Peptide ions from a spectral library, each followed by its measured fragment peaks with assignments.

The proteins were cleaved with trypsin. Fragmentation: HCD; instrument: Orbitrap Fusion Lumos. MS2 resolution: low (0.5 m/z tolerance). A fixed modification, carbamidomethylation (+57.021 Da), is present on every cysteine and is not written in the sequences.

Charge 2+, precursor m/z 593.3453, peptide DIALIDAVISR
157.1 -- 0.065 "y1-H2O"
173.1 -- 0.030
175.1 -- 0.040 "y1"
183.2 -- 0.026
185.2 -- 0.064
186.1 -- 0.032
199.3 -- 0.043
201.1 -- 0.643 "a2"
202.1 -- 0.047
221.2 -- 0.075
227.1 -- 0.031
228.3 -- 0.042
229.1 -- 0.399 "b2"
230.1 -- 0.051
249.1 -- 0.034
255.2 -- 0.030
260.2 -- 0.035
262.1 -- 0.063 "y2"
277.2 -- 0.026
281.1 -- 0.031
285.0 -- 0.088
286.1 -- 0.038
299.1 -- 0.057
300.2 -- 0.666 "b3"
301.1 -- 0.089
317.3 -- 0.102
326.3 -- 0.030
334.2 -- 0.125
342.3 -- 0.033
355.1 -- 0.508
356.1 -- 0.114
371.1 -- 0.038
373.1 -- 0.027
375.3 -- 0.082 "y3"
385.2 -- 0.035 "a4"
401.1 -- 0.034
413.2 -- 0.256 "b4"
414.3 -- 0.042 "b4 isotope"
415.0 -- 0.031
419.3 -- 0.075
447.3 -- 0.033
470.4 -- 0.029
474.3 -- 0.106 "y4"
480.3 -- 0.078
481.3 -- 0.026
484.3 -- 0.033
526.3 -- 0.035 "b5"
545.4 -- 0.341 "y5"
546.3 -- 0.085 "y5 isotope"
575.3 -- 0.040
576.2 -- 0.036
584.6 -- 0.029
660.4 -- 0.861 "y6"
661.4 -- 0.249 "y6 isotope"
755.5 -- 0.039 "y7-H2O"
773.5 -- 1.000 "y7"
774.4 -- 0.362 "y7 isotope"
853.5 -- 0.028
886.6 -- 0.456 "y8"
887.5 -- 0.218 "y8 isotope"
888.5 -- 0.027
924.7 -- 0.044 "b9"
957.6 -- 0.658 "y9"
958.6 -- 0.349 "y9 isotope"
Confidence in the match: high, 99%

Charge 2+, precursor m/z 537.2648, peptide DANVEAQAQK
159.1 -- 0.271 "a2"
169.1 -- 0.023 "b2-H2O"
186.2 -- 0.170
187.1 -- 0.246 "b2"
200.1 -- 0.043
214.2 -- 0.059
240.2 -- 0.031
257.2 -- 0.031 "y2-H2O"
258.2 -- 0.063 "y2-NH3"
275.2 -- 0.063 "y2"
283.1 -- 0.051 "b3-H2O"
284.1 -- 0.023
300.4 -- 0.034
301.1 -- 0.398 "b3"
302.1 -- 0.088
311.2 -- 0.067
328.3 -- 0.021 "y3-H2O"
329.2 -- 0.042
337.2 -- 0.022
343.2 -- 0.022
346.3 -- 0.170 "y3"
347.2 -- 0.029
355.2 -- 0.060
369.2 -- 0.021
372.3 -- 0.097 "a4"
382.2 -- 0.042 "b4-H2O"
383.1 -- 0.022
392.4 -- 0.024
397.3 -- 0.026
399.3 -- 0.028
400.2 -- 0.130 "b4"
401.2 -- 0.030 "b4 isotope"
427.2 -- 0.025
449.3 -- 0.025
456.3 -- 0.039 "y4-H2O"
457.2 -- 0.061 "y4-NH3"
474.4 -- 0.081 "y4"
475.3 -- 0.021 "y4 isotope"
484.4 -- 0.053
485.3 -- 0.028
510.5 -- 0.023
512.3 -- 0.039 "b5-NH3"
520.2 -- 0.032
528.4 -- 0.084 "p-H2O++"
529.3 -- 0.047
545.4 -- 0.454 "y5"
546.4 -- 0.137 "y5 isotope"
656.4 -- 0.115 "y6-H2O"
657.3 -- 0.084
658.3 -- 0.026
674.4 -- 1.000 "y6"
675.4 -- 0.391 "y6 isotope"
684.4 -- 0.028
773.5 -- 0.338 "y7"
774.4 -- 0.175 "y7 isotope"
783.4 -- 0.063
784.5 -- 0.029
870.5 -- 0.095 "y8-NH3"
871.4 -- 0.061 "y8-NH3 isotope"
887.5 -- 0.239 "y8"
888.5 -- 0.114 "y8 isotope"
968.5 -- 0.031
969.5 -- 0.117
970.5 -- 0.044
Confidence in the match: high, 99%

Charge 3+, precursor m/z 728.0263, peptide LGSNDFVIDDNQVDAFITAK
171.1 -- 0.117 "b2"
231.0 -- 0.097
317.1 -- 0.117
319.2 -- 0.339 "y3"
320.3 -- 0.114
327.1 -- 0.097
334.1 -- 0.158
344.2 -- 0.101
345.1 -- 0.104
374.2 -- 0.115
432.3 -- 0.182 "y4"
433.4 -- 0.101
440.3 -- 0.110
456.1 -- 0.106
458.2 -- 0.124
469.2 -- 0.119 "b5-H2O"
473.2 -- 0.121
487.4 -- 0.212 "b5"
488.2 -- 0.091 "b5 isotope"
548.2 -- 0.094
557.2 -- 0.100
568.3 -- 0.113
569.1 -- 0.109
579.3 -- 0.137 "y5"
580.5 -- 0.093
586.3 -- 0.140
589.3 -- 0.195
590.3 -- 0.115
601.2 -- 0.101
602.3 -- 0.114
603.3 -- 0.090
616.4 -- 0.101
617.3 -- 0.179 "b6-NH3"
619.4 -- 0.177
620.4 -- 0.143
634.3 -- 0.110 "b6"
650.4 -- 0.220 "y6"
651.3 -- 0.172
654.4 -- 0.092
660.1 -- 0.133 "b12++ or y12-H2O++"
688.5 -- 0.150
705.0 -- 0.556
710.0 -- 0.098
713.9 -- 0.387
714.7 -- 0.176
715.4 -- 0.115
716.4 -- 0.201 "b7-NH3 or y13-H2O++"
717.4 -- 0.158
733.4 -- 0.248 "b7"
734.4 -- 0.136 "b7 isotope"
765.5 -- 1.000 "y7"
766.5 -- 0.496 "y7 isotope"
767.5 -- 0.139
846.5 -- 0.155 "b8"
861.5 -- 0.121
864.5 -- 0.587 "y8"
865.6 -- 0.320 "y8 isotope"
866.5 -- 0.176
960.7 -- 0.162
961.6 -- 0.099
965.6 -- 0.092
975.6 -- 0.108 "y9-NH3"
992.6 -- 0.133 "y9"
1074.7 -- 0.106
Confidence in the match: high, 99%

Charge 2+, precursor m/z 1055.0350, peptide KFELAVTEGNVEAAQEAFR
175.2 -- 0.052 "y1"
276.2 -- 0.047 "b2"
277.2 -- 0.071
314.2 -- 0.045
387.3 -- 0.080 "b3-H2O"
388.3 -- 0.044
390.2 -- 0.081
393.3 -- 0.088 "y3"
405.2 -- 0.094 "b3"
413.3 -- 0.045
461.3 -- 0.071
490.3 -- 0.083 "a4"
518.4 -- 0.111 "b4"
519.3 -- 0.047 "b4 isotope"
522.3 -- 0.048 "y4"
561.4 -- 0.089 "a5"
572.4 -- 0.042 "b5-NH3"
589.4 -- 0.215 "b5"
590.4 -- 0.067 "b5 isotope"
643.4 -- 0.043
650.4 -- 0.069 "y5"
660.5 -- 0.121 "a6"
661.5 -- 0.040
688.5 -- 0.273 "b6"
689.5 -- 0.106 "b6 isotope"
721.4 -- 0.078 "y6"
772.6 -- 0.045 "b7-NH3"
789.5 -- 0.081 "b7"
790.5 -- 0.041 "b7 isotope"
792.5 -- 0.157 "y7"
793.5 -- 0.055 "y7 isotope"
918.5 -- 0.090 "b8"
921.5 -- 0.193 "y8"
922.5 -- 0.081 "y8 isotope"
1020.5 -- 0.070 "y9"
1046.3 -- 0.135 "p-H2O++"
1047.1 -- 0.119
1134.7 -- 0.085 "y10"
1135.6 -- 0.066 "y10 isotope"
1188.7 -- 0.051 "b11"
1191.6 -- 0.522 "y11"
1192.6 -- 0.341 "y11 isotope"
1193.6 -- 0.068
1320.7 -- 0.367 "y12"
1321.7 -- 0.245 "y12 isotope"
1322.7 -- 0.062
1403.8 -- 0.041 "y13-H2O"
1421.7 -- 1.000 "y13"
1422.7 -- 0.713 "y13 isotope"
1423.8 -- 0.267
1520.8 -- 0.542 "y14"
1521.8 -- 0.439 "y14 isotope"
1522.8 -- 0.137
1591.8 -- 0.459 "y15"
1592.8 -- 0.365 "y15 isotope"
1593.8 -- 0.126
1704.9 -- 0.179 "y16"
1706.0 -- 0.162 "y16 isotope"
1706.9 -- 0.095
1834.0 -- 0.099 "y17"
1835.0 -- 0.116 "y17 isotope"
1836.0 -- 0.047
1981.0 -- 0.067 "y18"
1982.0 -- 0.086 "y18 isotope"
Confidence in the match: high, 99%